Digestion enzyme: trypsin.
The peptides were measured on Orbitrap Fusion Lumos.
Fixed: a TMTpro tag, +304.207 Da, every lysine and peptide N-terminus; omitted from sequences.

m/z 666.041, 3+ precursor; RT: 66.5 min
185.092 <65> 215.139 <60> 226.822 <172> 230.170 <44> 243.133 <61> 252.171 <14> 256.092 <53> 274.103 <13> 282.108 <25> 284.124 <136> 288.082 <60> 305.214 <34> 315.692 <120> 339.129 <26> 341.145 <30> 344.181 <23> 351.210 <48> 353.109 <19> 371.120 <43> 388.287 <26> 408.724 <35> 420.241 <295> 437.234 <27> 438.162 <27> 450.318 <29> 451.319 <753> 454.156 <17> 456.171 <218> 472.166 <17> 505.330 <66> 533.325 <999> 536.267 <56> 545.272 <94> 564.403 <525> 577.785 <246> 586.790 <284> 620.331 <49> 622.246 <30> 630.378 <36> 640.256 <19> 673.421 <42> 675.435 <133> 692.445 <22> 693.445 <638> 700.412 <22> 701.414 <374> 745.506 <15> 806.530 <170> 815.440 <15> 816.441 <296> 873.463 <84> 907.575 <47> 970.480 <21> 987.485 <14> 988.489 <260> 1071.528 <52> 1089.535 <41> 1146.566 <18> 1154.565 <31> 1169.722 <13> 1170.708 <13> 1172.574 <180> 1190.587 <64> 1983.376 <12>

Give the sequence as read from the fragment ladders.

Precursor (3+) at m/z 666.041: neutral mass 1995.101 Da.

Series: y; read from: C-terminus; start: water plus a proton (19.018):
y1 451.319: +432.301 = K(+304.21)
y2 564.403: +113.084 = L/I
y3 693.445: +129.042 = E
y4 806.530: +113.085 = L/I
y5 907.575: +101.045 = T
From the last y ion to the intact peptide (MH+): 1088.53 = an open gap

b ladder (N-terminus first), start = proton (1.007):
b1 420.241: +419.234 = D with the terminal +304.21
b2 533.325: +113.084 = L/I
b3 630.378: +97.053 = P
b4 701.414: +71.036 = A
b5 816.441: +115.027 = D
b6 873.463: +57.022 = G
b7 988.489: +115.026 = D
b8 1089.535: +101.046 = T
b9 1190.587: +101.052 = T

With a calculated mass of 1995.102 Da, DIPADGDTTIEIK is the matched peptide. Caveat: nothing in these steps tells L from I.

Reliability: 99%
Peaks accounted for: 533.325 b2, 451.319 y1, 693.445 y3, 564.403 y2, 701.414 b4, 816.441 b5, 420.241 b1, 988.489 b7, 456.171 int(PADGD), 1172.574 b9-H2O, 806.530 y4, 284.124 int(PAD), 675.435 y3-H2O, 873.463 b6, 505.330 a2, 1190.587 b9, 243.133 int(IE), 288.082 int(DGD), 215.139 int(TI), 256.092 int(GDT-H2O), 1071.528 b8-H2O, 907.575 y5, 673.421 a4, 1089.535 b8, 630.378 b3, 305.214 cleaved tag, 341.145 int(PADG), 344.181 int(TIE), 970.480 b7-H2O, 274.103 int(GDT)